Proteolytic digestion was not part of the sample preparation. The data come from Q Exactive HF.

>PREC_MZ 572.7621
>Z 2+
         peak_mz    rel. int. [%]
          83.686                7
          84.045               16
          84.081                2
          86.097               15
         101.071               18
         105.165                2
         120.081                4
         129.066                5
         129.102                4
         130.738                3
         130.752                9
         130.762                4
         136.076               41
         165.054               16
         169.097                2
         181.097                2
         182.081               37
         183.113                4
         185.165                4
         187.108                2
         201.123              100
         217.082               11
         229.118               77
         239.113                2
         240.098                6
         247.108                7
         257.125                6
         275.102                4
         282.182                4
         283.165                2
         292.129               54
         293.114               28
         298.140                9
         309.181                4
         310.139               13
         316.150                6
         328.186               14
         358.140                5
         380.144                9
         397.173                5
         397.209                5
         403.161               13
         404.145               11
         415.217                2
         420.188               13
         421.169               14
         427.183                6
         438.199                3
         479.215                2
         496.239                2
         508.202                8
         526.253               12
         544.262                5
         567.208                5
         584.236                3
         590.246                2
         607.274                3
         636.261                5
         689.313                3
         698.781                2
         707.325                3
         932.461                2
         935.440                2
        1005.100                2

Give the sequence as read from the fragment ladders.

At charge 2+, a precursor m/z of 572.7621 gives a neutral mass of 1143.510 Da.

y ladder, read from the C-terminal end, beginning with water plus a proton (19.018):
y1 182.081: +163.063 = Y
y2 310.139: +128.058 = Q
y3 438.199: +128.060 = Q
What remains between the final y ion and the whole peptide (MH+)? 706.32 = a gap, left open

For the b series, read from the N-terminus and start from a proton (1.007):
b2 229.118: +228.111 = maybe D + L/I, or E + V, or M + P; order not shown
b3 328.186: +99.068 = V
b4 415.217: +87.031 = S
b5 544.262: +129.045 = E
b6 707.325: +163.063 = Y
Difference between MH+ less water and the last b ion: 419.18 = a gap, left open

The steps fix {228.111}VSEYQQY, where a mass stands for residues that they leave open.

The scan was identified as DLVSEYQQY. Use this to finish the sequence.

- DL: calculated 228.111, observed 228.111
Peptide mass: 1143.508 Da (calculated).

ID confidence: very high, 99%
Fragment assignments: 201.123 is a2; 229.118 is b2; 292.129 is y2-H2O; 136.076 is immonium Y; 182.081 is y1; 293.114 is y2-NH3; 101.071 is immonium Q; 84.045 is immonium E-H2O; 86.097 is immonium L/I; 421.169 is y3-NH3; 328.186 is b3; 420.188 is y3-H2O; 310.139 is y2; 526.253 is b5-H2O; 217.082 is internal SE; 380.144 is internal SEY; 298.140 is internal VSE-H2O; 508.202 is internal SEYQ; 316.150 is internal VSE; 257.125 is internal QQ; 397.209 is b4-H2O; 544.262 is b5; 689.313 is b6-H2O; 438.199 is y3; 584.236 is y4-NH3; 707.325 is b6; 479.215 is internal VSEY; 415.217 is b4; 187.108 is internal VS; 169.097 is internal VS-H2O